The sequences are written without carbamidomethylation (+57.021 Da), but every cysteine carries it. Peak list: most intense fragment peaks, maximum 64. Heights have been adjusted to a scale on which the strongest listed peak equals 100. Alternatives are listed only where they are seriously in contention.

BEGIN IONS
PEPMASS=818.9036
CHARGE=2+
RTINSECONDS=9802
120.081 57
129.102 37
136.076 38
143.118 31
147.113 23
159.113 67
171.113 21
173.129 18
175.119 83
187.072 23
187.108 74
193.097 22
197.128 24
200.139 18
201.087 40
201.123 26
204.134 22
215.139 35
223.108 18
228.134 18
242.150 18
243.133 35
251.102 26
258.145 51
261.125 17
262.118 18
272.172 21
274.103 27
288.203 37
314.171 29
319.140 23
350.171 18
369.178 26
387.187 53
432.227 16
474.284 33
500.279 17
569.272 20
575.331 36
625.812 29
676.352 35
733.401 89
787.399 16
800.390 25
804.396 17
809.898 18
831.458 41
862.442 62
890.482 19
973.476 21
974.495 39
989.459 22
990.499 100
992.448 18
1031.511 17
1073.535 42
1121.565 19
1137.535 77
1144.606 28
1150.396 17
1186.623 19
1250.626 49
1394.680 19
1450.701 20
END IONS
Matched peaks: 143.118 VA-CO internal | 159.113 a2 | 171.113 VA internal | 175.119 y1 | 187.072 EG internal | 187.108 b2 | 201.087 AE internal | 215.139 EL-CO internal | 243.133 EL internal | 258.145 b3 | 261.125 LM[+15.9949] internal | 288.203 y2 | 314.171 AEL internal | 369.178 b4-H2O | 387.187 b4 | 474.284 y3 | 569.272 y9²⁺ | 575.331 y4 | 625.812 y10²⁺ | 733.401 y6 | 809.898 p-H2O²⁺ | 862.442 y7 | 973.476 y8-NH3 | 990.499 y8 | 1073.535 y9-CH4SO | 1137.535 y9 | 1186.623 y10-CH4SO | 1250.626 y10 | 1450.701 y12
Best match: SVAELM[+15.9949]QEGTTWLR
Estimated confidence: high
Lower-ranked matches: n/a
Elemental formula: C70H113N19O24S
Calculated monoisotopic mass: 1635.7927 Da
Matched intensity: 60%
Precursor neutral mass: 1635.793 Da

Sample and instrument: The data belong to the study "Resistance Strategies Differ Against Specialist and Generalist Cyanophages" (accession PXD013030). Sample conditions: organism: Synechococcus; treatment: cyanophage infection. Protease for the digest: trypsin. The mass spectrometer used was Q Exactive, with HCD as the fragmentation method.